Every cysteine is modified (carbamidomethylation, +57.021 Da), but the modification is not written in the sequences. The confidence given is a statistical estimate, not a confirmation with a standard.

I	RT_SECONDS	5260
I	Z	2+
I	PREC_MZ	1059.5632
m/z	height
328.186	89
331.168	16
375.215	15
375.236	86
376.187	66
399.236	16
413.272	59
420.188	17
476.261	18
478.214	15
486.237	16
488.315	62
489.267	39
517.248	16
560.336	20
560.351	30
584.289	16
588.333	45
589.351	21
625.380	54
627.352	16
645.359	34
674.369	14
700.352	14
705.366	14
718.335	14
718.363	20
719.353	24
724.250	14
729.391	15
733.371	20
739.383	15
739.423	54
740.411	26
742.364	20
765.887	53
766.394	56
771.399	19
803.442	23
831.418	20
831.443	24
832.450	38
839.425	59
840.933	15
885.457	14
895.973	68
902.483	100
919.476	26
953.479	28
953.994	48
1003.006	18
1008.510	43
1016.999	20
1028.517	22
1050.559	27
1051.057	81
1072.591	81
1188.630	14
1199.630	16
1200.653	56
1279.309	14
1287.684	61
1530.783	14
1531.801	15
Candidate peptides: {"LVDLFGWSQGIYNHITVR": "secure, 99%"}
Formula: C99H148N26O26 | Backbone bonds with an ion: 14 of 17 | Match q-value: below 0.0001 | Neutral mass: 2117.112 Da
Marked peaks: {"328.186": "b3", "375.236": "y3", "376.187": "internal DLF", "488.315": "y4", "588.333": "b5", "625.380": "y5", "627.352": "b6-H2O", "645.359": "b6", "739.423": "y6", "765.887": "y13^2+", "766.394": "y13^2+ isotope", "803.442": "a7", "831.443": "b7", "839.425": "y14^2+", "885.457": "y7-NH3", "895.973": "y15^2+", "902.483": "y7", "953.479": "y16^2+", "1003.006": "y17^2+", "1028.517": "b9-H2O", "1050.559": "parent-H2O^2+", "1051.057": "parent-NH3^2+", "1072.591": "y9", "1199.630": "b11-NH3", "1200.653": "y10", "1287.684": "y11", "1530.783": "y13"}

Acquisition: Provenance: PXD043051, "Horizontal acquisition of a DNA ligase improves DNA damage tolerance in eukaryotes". organism=Adineta vaga. Protease for the digest: trypsin. What were the spectra measured on? timsTOF Pro.